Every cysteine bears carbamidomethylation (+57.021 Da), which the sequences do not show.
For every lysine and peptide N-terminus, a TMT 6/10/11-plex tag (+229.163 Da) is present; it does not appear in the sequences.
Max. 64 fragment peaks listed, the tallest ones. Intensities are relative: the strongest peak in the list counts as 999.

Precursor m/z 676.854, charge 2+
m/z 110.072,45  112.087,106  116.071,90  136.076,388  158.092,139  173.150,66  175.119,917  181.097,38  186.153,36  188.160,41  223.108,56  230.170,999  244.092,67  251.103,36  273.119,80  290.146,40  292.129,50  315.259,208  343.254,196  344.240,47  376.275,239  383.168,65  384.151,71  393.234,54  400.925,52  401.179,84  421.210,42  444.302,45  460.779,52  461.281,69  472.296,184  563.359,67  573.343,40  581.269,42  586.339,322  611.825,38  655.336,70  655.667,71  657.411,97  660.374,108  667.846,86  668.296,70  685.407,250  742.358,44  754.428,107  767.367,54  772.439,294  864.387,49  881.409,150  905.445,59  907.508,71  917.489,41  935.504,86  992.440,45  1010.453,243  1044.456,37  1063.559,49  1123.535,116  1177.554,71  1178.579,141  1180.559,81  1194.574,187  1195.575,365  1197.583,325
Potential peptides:
1. IENVSYQDR: firm
PTMs: only the fixed ones
Formula: C55[13C]4H94N15[15N]O20
Calculated monoisotopic mass: 1351.6935 Da
Order not shown by the fragments: none
Annotation: 112.087 = imm R-NH3, 136.076 = imm Y, 158.092 = y1-NH3, 175.119 = y1, 223.108 = SY-CO internal, 230.170 = cleaved tag, 244.092 = EN internal, 251.103 = SY internal, 273.119 = y2-NH3, 290.146 = y2, 292.129 = YQ internal, 315.259 = a1, 343.254 = b1, 401.179 = y3-NH3, 444.302 = a2, 472.296 = b2, 581.269 = y4, 586.339 = b3, 657.411 = a4, 667.846 = precursor-H2O 2+, 668.296 = y5, 685.407 = b4, 754.428 = b5-H2O, 767.367 = y6, 772.439 = b5, 864.387 = y7-NH3, 881.409 = y7, 907.508 = a6, 917.489 = b6-H2O, 935.504 = b6, 992.440 = y8-H2O, 1010.453 = y8, 1063.559 = b7, 1178.579 = b8

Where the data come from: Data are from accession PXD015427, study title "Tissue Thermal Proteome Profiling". The origin of the sample is Rattus norvegicus. Proteins were proteolysed with trypsin. The mass spectrometer used was Q Exactive, with HCD as the fragmentation method.